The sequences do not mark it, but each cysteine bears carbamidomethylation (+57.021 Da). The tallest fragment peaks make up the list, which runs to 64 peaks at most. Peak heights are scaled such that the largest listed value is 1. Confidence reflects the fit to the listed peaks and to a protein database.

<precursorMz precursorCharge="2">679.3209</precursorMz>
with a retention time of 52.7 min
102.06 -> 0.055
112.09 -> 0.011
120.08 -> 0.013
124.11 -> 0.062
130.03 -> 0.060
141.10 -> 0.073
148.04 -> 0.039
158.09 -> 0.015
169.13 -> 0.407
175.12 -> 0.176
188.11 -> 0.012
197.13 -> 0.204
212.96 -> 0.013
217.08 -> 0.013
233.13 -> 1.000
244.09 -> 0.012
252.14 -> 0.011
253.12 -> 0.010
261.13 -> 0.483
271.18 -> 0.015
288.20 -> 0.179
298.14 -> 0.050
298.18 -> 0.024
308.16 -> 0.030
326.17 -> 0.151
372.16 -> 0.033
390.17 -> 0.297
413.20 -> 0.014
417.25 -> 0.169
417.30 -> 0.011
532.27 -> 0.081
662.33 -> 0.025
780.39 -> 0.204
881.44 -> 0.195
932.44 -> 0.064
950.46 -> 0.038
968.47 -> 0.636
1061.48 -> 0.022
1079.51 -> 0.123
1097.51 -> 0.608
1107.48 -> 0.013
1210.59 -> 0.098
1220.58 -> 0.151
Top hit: M[+15.9949]LESTTFDELR - 99%
Modified residues: oxidation on M1 | Formula: C57H92N14O22S | Calculated mass: 1356.6231 Da | Error: +3.0 ppm | From protein: DNA-directed RNA polymerase subunit beta' (rpoC, A0AAJ5VCT3) | Protein positions: 1-11 | Precursor neutral mass: 1356.627 Da
Fragment ions: 102.06 (imm. E) | 112.09 (imm. R-NH3) | 120.08 (imm. F) | 158.09 (y1-NH3) | 175.12 (y1) | 197.13 (b2-CH4SO) | 217.08 (internal ES) | 233.13 (a2) | 261.13 (b2) | 271.18 (y2-NH3) | 288.20 (y2) | 326.17 (b3-CH4SO) | 372.16 (b3-H2O) | 390.17 (b3) | 413.20 (b4-CH4SO) | 417.25 (y3) | 532.27 (y4) | 780.39 (y6) | 881.44 (y7) | 950.46 (y8-H2O) | 968.47 (y8) | 1079.51 (y9-H2O) | 1097.51 (y9) | 1210.59 (y10)

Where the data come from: In terms of species, the sample is from Microbacterium sp. Conditions of this sample: strain: HG3. enzyme=trypsin. The instrument in this experiment was Q Exactive HF.